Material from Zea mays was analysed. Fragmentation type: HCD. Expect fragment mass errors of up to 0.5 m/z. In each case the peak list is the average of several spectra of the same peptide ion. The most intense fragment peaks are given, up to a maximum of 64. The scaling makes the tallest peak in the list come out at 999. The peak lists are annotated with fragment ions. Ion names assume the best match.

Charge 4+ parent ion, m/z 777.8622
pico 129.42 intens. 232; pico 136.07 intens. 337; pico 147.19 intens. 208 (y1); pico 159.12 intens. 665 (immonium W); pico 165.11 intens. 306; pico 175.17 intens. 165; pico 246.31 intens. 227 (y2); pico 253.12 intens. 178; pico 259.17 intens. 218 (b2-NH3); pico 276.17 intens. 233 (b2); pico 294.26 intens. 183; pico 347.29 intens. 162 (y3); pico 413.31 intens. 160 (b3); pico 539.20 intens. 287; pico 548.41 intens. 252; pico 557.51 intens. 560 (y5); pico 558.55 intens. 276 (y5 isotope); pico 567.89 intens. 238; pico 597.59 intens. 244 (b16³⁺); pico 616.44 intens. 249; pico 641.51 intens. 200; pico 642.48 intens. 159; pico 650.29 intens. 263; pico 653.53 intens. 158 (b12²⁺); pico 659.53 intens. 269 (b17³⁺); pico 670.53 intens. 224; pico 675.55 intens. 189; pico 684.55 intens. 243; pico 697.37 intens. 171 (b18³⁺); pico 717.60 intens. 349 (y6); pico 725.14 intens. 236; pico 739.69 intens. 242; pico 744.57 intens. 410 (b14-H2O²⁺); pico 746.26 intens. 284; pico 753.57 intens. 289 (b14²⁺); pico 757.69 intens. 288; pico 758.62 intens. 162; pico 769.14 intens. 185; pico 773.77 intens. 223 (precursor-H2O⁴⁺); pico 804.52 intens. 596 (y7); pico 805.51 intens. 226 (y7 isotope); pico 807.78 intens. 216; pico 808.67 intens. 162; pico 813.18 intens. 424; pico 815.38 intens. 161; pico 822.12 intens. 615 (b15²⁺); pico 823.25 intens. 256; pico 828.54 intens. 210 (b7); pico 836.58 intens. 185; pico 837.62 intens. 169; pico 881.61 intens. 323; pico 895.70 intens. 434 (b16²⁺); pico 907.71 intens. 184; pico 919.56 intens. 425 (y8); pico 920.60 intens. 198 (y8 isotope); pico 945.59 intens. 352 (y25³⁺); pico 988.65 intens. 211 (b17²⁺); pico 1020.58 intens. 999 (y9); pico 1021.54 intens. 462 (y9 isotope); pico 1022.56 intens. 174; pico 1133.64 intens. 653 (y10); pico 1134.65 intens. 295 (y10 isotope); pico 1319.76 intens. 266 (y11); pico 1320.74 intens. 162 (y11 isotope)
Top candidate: FQHDNGEGPEHGLSHFWLTDSC[Carbamidomethyl]PLTVK
Chance of being right: 99%
Theoretical neutral mass: 3107.4196 Da
Residues the ladder does not order: F1-Q2, D4-E7, G8-G12, L13-S14, P23-L24